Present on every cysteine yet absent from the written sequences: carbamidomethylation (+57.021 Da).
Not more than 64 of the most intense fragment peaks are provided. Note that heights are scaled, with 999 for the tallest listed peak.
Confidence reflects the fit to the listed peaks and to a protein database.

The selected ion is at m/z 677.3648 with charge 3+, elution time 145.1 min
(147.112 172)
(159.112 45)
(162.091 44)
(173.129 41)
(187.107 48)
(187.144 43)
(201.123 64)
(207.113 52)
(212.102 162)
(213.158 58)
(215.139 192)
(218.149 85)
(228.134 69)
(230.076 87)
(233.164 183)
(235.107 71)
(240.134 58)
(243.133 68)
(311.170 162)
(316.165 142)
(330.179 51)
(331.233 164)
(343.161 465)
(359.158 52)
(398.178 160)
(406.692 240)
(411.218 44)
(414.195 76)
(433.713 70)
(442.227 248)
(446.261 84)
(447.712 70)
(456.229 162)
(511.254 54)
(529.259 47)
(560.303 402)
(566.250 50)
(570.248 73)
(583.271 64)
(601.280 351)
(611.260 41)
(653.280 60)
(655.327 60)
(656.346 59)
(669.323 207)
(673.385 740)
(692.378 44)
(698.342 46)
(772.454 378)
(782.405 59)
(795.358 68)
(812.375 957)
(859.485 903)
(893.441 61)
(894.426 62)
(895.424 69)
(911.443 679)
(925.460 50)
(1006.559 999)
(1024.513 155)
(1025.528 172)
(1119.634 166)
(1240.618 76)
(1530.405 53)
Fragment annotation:
y1 +K: 147.112
y2 +A: 218.149
y3 +L: 331.233
y4 +D: 446.261
y5 +N: 560.303
y6 +I: 673.385
y7 +V: 772.454
y8 +S: 859.485
y9 +F: 1006.559
y10 +L: 1119.634
b2 +LE: 243.133
b5 +KDD: 601.280
b7 +PN: 812.375
b7^2+: 406.692
b8 +V: 911.443
b8^2+: 456.229
y2-17: 201.123
b5-18: 583.271
b7-17^2+: 398.178
b8-18: 893.441
b8-17^2+: 447.712
b11-18: 1240.618
a2: 215.139
internal SV-28: 159.112
internal SV: 187.107
internal FS-28: 207.113
internal PN: 212.102
internal VL: 213.158
internal IN: 228.134
internal ND: 230.076
internal FS: 235.107
internal PNV: 311.170
internal IND: 343.161
internal NDLA: 414.195
internal VIND: 442.227
Putative peptide: LEKDDPNVLFSVINDLAK 99%
Formula: C91H148N22O30; Calculated mass: 2029.0732 Da; Error: -0.3 ppm; Explained intensity: 80%; Bonds covered: 13 of 17; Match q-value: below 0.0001; Order not shown by the fragments: L1-E2, K3-D5, P6-N7

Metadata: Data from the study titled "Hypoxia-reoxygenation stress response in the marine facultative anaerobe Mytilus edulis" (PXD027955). The sample was sourced from Mytilus edulis. Sample details: material: digestive gland mitochondria; extract: phosphoprotein enrichment; treatment: hypoxia-reoxygenation (10 min anoxia, 15 min reoxygenation). Protein digestion was performed with trypsin. Data acquired on Q Exactive.